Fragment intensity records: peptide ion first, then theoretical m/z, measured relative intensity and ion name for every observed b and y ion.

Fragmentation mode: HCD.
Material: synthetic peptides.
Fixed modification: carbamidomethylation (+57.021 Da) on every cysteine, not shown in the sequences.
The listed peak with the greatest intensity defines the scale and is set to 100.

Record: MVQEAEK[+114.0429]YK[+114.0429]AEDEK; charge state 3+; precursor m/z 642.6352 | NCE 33
• 147.113; 30 <y1>
• 231.116; 52 <b2>
• 276.155; 74 <y2>
• 359.175; 17 <b3>
• 391.182; 36 <y3>
• 417.204; 3 <y6²⁺>
• 488.217; 7 <b4>
• 498.735; 6 <y7²⁺>
• 520.225; 36 <y4>
• 559.254; 5 <b5>
• 591.262; 100 <y5>
• 619.804; 30 <y8²⁺>
• 684.326; 15 <y9²⁺>
• 688.297; 4 <b6>
• 719.844; 33 <y10²⁺>
• 784.365; 17 <y11²⁺>
• 833.400; 67 <y6>
• 848.395; 24 <y12²⁺>
• 897.929; 15 <y13²⁺>
• 996.463; 73 <y7>
• 1093.498; 3 <b8>
• 1238.601; 18 <y8>
• 1367.644; 11 <y9>
• 1438.681; 10 <y10>
• 1567.724; 5 <y11>

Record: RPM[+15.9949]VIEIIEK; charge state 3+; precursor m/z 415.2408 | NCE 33
• 147.113; 38 <y1>
• 201.102; 38 <b3²⁺>
• 250.636; 2 <b4²⁺>
• 251.665; 2 <y4²⁺>
• 254.161; 50 <b2>
• 276.155; 43 <y2>
• 389.239; 41 <y3>
• 401.197; 73 <b3>
• 500.265; 100 <b4>
• 502.324; 21 <y4>
• 613.349; 32 <b5>
• 631.366; 45 <y5>
• 742.392; 15 <b6>
• 744.450; 9 <y6>
• 855.476; 2 <b7>

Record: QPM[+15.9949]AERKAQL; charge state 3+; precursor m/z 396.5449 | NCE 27
• 132.102; 24 <y1>
• 260.160; 2 <y2>
• 308.200; 6 <y5²⁺>
• 372.722; 9 <y6²⁺>
• 408.240; 100 <y7²⁺>
• 464.737; 10 <b8²⁺>
• 481.758; 32 <y8²⁺>
• 528.766; 23 <b9²⁺>
• 530.284; 21 <y9²⁺>
• 615.394; 3 <y5>
• 729.335; 2 <b6>
• 744.436; 1 <y6>
• 815.473; 2 <y7>

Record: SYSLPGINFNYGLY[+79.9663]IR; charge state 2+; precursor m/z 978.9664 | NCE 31
• 175.119; 8 <y1>
• 251.103; 37 <b2>
• 288.203; 5 <y2>
• 338.135; 48 <b3>
• 451.219; 1 <b4>
• 531.233; 14 <y3>
• 644.317; 6 <y4>
• 701.338; 38 <y5>
• 718.377; 1 <b7>
• 753.861; 100 <y12²⁺>
• 810.403; 11 <y13²⁺>
• 864.402; 27 <y6>
• 978.444; 26 <y7>
• 979.488; 11 <b9>
• 1125.513; 26 <y8>
• 1239.556; 46 <y9>
• 1352.640; 8 <y10>
• 1409.661; 20 <y11>
• 1506.714; 78 <y12>

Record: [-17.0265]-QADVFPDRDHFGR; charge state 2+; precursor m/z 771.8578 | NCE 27
• 175.119; 9 <y1>
• 232.140; 3 <y2>
• 298.103; 2 <b3>
• 379.209; 4 <y3>
• 394.202; 54 <y6²⁺>
• 397.172; 12 <b4>
• 500.241; 9 <y8²⁺>
• 516.268; 73 <y4>
• 544.240; 3 <b5>
• 573.776; 6 <y9²⁺>
• 582.757; 4 <b10²⁺>
• 623.310; 100 <y10²⁺>
• 631.295; 5 <y5>
• 641.293; 3 <b6>
• 656.291; 2 <b11²⁺>
• 680.823; 3 <y11²⁺>
• 684.802; 2 <b12²⁺>
• 787.396; 1 <y6>
• 912.421; 2 <b8>
• 999.476; 2 <y8>
• 1027.448; 42 <b9>
• 1164.507; 5 <b10>
• 1368.597; 3 <b12>

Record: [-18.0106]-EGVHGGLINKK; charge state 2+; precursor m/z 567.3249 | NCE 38
• 147.113; 37 <y1>
• 275.208; 24 <y2>
• 389.251; 21 <y3>
• 405.188; 62 <b4>
• 433.764; 21 <y8²⁺>
• 462.210; 25 <b5>
• 502.335; 7 <y4>
• 519.231; 71 <b6>
• 632.315; 100 <b7>
• 672.440; 5 <y6>
• 729.462; 36 <y7>
• 745.399; 35 <b8>
• 859.442; 21 <b9>
• 987.537; 6 <b10>

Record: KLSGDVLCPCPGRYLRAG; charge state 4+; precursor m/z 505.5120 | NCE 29
• 357.213; 2 <b7²⁺>
• 382.866; 6 <y10³⁺>
• 436.210; 4 <y11³⁺>
• 445.254; 6 <y8²⁺>
• 501.267; 6 <b5>
• 525.269; 3 <y9²⁺>
• 573.795; 100 <y10²⁺>
• 600.335; 20 <b6>
• 653.811; 30 <y11²⁺>
• 710.353; 4 <y12²⁺>
• 713.419; 16 <b7>
• 873.450; 1 <b8>

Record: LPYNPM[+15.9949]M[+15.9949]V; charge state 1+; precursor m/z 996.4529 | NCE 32
• 211.144; 6 <b2>
• 265.122; 13 <y2>
• 374.207; 4 <b3>
• 412.157; 13 <y3>
• 488.250; 36 <b4>
• 509.210; 100 <y4>
• 585.303; 5 <b5>
• 623.253; 9 <y5>
• 732.339; 6 <b6>
• 879.374; 2 <b7>
• 883.369; 7 <y7>